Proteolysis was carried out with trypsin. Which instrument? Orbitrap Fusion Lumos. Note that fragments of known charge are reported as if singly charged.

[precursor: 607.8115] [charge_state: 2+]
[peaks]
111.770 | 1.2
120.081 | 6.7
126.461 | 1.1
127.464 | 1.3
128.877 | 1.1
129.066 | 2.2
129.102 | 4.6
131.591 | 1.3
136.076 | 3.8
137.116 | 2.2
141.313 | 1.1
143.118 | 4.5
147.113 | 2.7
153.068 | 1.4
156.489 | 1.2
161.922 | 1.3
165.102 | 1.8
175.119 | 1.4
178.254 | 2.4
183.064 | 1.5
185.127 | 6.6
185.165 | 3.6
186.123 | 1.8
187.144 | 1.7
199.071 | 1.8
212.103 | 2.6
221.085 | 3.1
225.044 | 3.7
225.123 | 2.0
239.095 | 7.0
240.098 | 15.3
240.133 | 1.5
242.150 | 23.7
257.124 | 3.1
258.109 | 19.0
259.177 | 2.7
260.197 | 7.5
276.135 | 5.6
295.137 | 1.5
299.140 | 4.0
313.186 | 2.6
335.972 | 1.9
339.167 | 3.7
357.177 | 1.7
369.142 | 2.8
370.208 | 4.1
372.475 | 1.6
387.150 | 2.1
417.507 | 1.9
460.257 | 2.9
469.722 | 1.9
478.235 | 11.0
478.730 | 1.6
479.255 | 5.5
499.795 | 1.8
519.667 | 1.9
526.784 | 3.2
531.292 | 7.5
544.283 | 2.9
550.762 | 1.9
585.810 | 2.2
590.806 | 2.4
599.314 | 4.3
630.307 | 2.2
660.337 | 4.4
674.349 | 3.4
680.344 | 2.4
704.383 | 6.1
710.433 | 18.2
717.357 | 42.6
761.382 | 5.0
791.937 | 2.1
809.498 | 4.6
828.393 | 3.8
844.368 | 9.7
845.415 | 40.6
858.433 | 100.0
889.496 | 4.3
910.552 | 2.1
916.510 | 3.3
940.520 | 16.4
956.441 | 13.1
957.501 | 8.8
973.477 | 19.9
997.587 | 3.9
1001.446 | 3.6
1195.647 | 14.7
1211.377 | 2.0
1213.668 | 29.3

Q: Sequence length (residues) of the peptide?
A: It contains 11 residues.

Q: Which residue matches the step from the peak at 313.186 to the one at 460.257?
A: Peak-to-peak difference 147.071; matches phenylalanine (F), residue mass 147.068.

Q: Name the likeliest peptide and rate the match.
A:
1. GALQQGEAFQR[Label:13C(6)15N(4)] (confident)

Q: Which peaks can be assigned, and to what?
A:
y6 717.36
y7 845.42
b3 242.15
y8 973.48
internal-GEA 258.11
internal-GEA-H2O 240.10
y8-NH3 956.44
y8-H2O++ 478.24
y4 531.29
imm(F) 120.08
y1 185.13
y5 660.34
b4 370.21
y7-NH3 828.39
y3 460.26
y2 313.19
b2 129.07
y8-NH3++ 478.73

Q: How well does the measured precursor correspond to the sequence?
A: +0.4 ppm, based on a calculated m/z of 607.8112.

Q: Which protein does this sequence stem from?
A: Pre-B-cell leukemia transcription factor-interacting protein 1 (PBXIP1, Q96AQ6), residues 315 to 325.

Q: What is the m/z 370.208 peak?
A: The annotation at m/z 370.208 is b4, which stands for the first 4 residues (GALQ), charge 1+.